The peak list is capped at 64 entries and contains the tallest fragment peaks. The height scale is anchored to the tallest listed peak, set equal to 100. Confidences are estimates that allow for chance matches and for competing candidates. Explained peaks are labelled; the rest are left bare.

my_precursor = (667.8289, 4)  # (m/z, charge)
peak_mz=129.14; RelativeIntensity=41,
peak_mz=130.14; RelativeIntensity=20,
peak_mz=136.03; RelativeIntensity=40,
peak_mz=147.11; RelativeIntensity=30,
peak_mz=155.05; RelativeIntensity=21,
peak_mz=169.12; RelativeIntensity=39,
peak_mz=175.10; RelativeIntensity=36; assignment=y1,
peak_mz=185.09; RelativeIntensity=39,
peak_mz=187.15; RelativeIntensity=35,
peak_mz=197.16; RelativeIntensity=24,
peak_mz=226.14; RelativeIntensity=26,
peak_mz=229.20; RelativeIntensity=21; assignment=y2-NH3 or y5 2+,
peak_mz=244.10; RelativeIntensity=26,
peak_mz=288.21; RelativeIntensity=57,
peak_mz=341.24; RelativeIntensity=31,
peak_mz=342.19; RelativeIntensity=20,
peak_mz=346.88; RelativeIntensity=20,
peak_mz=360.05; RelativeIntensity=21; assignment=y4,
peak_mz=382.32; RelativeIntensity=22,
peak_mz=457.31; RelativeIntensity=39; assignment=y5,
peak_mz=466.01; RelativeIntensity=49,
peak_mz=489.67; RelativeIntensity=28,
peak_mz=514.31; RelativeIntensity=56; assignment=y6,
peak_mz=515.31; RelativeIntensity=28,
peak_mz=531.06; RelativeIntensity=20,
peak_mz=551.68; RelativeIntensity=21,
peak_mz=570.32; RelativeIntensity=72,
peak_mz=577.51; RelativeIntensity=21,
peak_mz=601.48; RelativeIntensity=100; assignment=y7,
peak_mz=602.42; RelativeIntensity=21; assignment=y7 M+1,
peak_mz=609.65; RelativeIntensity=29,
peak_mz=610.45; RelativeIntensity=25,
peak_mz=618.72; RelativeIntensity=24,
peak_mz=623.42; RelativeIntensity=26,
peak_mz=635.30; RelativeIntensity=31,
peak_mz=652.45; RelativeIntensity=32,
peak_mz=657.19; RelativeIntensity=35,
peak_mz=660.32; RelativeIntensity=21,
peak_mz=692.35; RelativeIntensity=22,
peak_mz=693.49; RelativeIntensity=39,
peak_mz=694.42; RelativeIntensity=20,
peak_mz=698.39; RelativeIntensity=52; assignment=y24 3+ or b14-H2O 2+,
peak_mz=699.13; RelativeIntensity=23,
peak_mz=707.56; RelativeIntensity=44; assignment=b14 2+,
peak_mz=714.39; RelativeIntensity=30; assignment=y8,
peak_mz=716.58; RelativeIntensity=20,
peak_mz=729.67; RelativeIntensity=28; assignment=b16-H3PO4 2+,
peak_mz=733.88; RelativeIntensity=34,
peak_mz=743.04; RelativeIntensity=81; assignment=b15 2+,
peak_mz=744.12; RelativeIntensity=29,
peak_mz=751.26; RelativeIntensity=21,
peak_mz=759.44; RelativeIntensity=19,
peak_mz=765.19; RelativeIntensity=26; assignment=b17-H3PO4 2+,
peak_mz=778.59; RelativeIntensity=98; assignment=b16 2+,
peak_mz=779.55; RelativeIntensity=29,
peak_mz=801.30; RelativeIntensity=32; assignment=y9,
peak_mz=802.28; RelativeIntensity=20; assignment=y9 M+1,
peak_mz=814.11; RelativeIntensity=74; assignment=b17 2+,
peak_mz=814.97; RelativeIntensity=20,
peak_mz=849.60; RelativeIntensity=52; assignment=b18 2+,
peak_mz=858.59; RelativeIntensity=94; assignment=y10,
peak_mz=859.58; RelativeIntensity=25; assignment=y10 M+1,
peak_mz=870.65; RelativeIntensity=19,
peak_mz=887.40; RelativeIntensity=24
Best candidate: GSQHS[+79.9663]PTRPAAAATAAAALGSLSGPGGAR
Match probability: 80%
Lower-ranked matches: GS[+79.9663]QHSPTRPAAAATAAAALGSLSGPGGAR, 15%
Protein: Glucocorticoid-induced transcript 1 protein (Glcci1, Q8K3I9) | Residues: 65-93 | Taxon: Mus musculus | Neutral mass: 2667.286 Da

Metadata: Sample source (organism): Mus musculus. The instrument was Orbitrap Fusion Lumos. Expect fragment mass errors of up to 0.5 m/z.